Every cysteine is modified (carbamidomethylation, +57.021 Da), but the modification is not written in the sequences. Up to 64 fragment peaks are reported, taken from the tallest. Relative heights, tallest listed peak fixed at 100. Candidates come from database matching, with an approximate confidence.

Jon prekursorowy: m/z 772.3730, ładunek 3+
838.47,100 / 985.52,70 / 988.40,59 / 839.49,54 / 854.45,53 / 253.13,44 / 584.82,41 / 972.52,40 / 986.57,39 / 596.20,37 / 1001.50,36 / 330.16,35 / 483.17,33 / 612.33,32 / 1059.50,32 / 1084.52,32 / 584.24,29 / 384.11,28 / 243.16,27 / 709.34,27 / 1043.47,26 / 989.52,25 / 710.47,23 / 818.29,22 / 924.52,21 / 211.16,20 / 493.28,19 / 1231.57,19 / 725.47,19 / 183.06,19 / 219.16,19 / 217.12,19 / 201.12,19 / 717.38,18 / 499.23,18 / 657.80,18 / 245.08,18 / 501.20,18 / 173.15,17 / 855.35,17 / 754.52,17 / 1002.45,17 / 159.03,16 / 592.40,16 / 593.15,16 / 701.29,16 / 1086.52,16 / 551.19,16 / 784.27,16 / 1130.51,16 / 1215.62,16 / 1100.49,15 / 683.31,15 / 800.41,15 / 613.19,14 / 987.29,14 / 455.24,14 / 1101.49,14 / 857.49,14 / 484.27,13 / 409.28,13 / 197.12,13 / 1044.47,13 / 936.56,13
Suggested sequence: DHMVLLEFVTAAGITHGM[+15.9949]DEL [strong, 90%] / DHMVLLEFVTAAGITH[+15.9949]GMDEL [very weak, 5%]
Same sequence; the site is what is uncertain.
PTMs: oxidation on M18 | Chemical formula: C101H159N25O33S2 | Monoisotopic mass: 2314.0974 Da | Protein match: Green fluorescent protein (GFP, P42212) | Precursor neutral mass: 2314.097 Da | Termini: one end was not made by the enzyme
Assignments (top candidate): {"y2-H2O": 243.16, "b2": 253.13, "b3": 384.11, "b4": 483.17, "b4 13C": 484.27, "b8^2+": 493.28, "b10-H2O^2+": 584.24, "b10^2+": 593.15, "b5": 596.20, "b6": 709.34, "y6": 717.38, "y7": 818.29, "b7": 838.47, "b7 13C": 839.49, "b8": 985.52, "b8 13C": 986.57, "y9": 988.40, "y9 13C": 989.52, "y10": 1059.50, "b9": 1084.52, "y20^2+": 1100.49, "y11": 1130.51, "y12": 1231.57}

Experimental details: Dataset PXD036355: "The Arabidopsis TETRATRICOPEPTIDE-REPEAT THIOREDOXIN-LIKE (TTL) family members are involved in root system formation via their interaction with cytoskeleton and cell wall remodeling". The material is from Arabidopsis thaliana. Conditions of this sample: material: seedlings (2-week-old); extract: anti-GFP immunoprecipitate. Peptides were produced with trypsin as the protease. Run on Orbitrap Fusion. Fragment tolerance: 0.5 m/z.